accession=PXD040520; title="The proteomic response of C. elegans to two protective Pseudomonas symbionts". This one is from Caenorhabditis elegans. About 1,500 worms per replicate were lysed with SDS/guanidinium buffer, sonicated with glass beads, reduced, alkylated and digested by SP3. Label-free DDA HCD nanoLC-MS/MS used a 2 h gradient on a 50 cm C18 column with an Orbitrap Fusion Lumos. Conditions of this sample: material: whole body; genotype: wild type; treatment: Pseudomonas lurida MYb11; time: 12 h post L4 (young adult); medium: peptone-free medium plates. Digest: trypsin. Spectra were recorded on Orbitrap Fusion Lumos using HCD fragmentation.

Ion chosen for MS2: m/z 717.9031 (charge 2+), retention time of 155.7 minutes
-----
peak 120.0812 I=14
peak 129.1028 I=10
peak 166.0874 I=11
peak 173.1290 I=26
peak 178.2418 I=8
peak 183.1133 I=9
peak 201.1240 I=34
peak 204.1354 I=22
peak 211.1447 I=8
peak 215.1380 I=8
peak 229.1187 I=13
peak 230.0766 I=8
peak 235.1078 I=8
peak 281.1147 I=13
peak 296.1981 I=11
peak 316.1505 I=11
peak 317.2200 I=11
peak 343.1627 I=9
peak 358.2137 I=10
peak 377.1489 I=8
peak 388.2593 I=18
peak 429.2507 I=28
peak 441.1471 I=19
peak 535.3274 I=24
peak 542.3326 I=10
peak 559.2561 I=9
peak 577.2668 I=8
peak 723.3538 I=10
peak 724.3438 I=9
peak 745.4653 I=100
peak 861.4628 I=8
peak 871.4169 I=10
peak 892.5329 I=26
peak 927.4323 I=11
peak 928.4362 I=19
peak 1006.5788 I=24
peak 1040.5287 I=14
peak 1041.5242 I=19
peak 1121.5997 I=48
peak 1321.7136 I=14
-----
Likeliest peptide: ISIDNFPIFALGK (0.99)
Chemical formula: C69H107N15O18
Precursor error: -0.1 ppm
Backbone bonds with an ion: 10 of 12
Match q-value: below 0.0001
From protein: Cysteine protease atg-4.1 (atg-4.1, K8ESC5)
Observed mass: 1433.792 Da
Peak assignments:
- y7, 745.47
- y10, 1121.60
- b2, 201.12
- PIFA internal, 429.25
- y8, 892.53
- a2, 173.13
- y5, 535.33
- y9, 1006.58
- y2, 204.14
- y4, 388.26
- imm. F, 120.08
- y12, 1321.71
- ID internal, 229.12
- y3, 317.22
- SID internal, 316.15
- b3-H2O, 296.20
- PIFAL internal, 542.33
- y1-H2O, 129.10
- FPI internal, 358.21
- b2-H2O, 183.11
- IDN internal, 343.16
- DNF internal, 377.15
- DN internal, 230.08
- PI internal, 211.14